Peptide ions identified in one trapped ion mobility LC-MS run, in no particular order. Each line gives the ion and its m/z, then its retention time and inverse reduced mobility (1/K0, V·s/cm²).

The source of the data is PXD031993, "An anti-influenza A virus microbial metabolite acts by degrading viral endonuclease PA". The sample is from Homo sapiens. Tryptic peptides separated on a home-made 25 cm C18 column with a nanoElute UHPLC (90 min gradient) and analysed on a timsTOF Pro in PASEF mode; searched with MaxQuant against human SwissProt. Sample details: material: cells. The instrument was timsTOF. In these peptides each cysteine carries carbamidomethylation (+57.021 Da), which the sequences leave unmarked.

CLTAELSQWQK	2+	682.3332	48.3	0.975
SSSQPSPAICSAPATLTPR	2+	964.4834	39.6	1.149
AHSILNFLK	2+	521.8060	50.7	0.897
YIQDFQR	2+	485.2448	21.3	0.832
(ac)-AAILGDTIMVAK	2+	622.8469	84.4	0.979
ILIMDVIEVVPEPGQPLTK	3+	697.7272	86.4	0.921
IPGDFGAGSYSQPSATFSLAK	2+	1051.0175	61.9	1.221
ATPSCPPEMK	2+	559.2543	14.4	0.869
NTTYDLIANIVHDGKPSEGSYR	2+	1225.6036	61.9	1.319
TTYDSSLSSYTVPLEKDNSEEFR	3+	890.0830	54.5	1.013
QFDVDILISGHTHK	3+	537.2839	51.3	0.854
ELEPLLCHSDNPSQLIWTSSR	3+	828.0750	67.2	0.965
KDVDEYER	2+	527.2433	7.6	0.868
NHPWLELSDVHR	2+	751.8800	38.7	1.032
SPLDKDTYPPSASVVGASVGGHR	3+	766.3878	36.0	1.067
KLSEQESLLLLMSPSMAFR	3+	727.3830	82.4	0.900
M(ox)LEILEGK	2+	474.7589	37.3	0.822
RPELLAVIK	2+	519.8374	41.0	0.888
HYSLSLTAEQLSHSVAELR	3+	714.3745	61.1	1.042
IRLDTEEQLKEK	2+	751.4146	19.1	1.055
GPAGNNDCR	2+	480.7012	4.5	0.796
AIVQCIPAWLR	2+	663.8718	70.7	0.947
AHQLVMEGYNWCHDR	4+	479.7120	33.6	0.792
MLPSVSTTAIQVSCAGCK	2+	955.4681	50.4	1.159
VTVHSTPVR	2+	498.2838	8.2	0.852
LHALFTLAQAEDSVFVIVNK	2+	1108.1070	84.3	1.272
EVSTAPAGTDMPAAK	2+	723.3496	21.0	0.982
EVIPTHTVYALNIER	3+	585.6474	50.2	0.841
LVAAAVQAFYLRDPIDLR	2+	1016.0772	77.1	1.306
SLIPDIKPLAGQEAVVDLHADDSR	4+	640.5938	65.4	0.972
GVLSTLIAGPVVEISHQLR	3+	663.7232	82.0	0.965
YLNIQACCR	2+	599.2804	27.6	0.915
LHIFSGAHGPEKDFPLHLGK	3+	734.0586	44.8	1.005
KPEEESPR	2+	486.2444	6.3	0.845
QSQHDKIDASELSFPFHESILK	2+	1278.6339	58.9	1.328
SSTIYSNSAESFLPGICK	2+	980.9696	62.7	1.159
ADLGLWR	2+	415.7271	46.6	0.767
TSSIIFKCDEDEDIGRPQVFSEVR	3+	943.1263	53.4	1.039
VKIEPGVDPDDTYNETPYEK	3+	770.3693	37.4	0.979
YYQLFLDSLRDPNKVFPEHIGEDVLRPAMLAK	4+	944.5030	78.9	1.149
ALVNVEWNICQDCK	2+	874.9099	59.1	1.119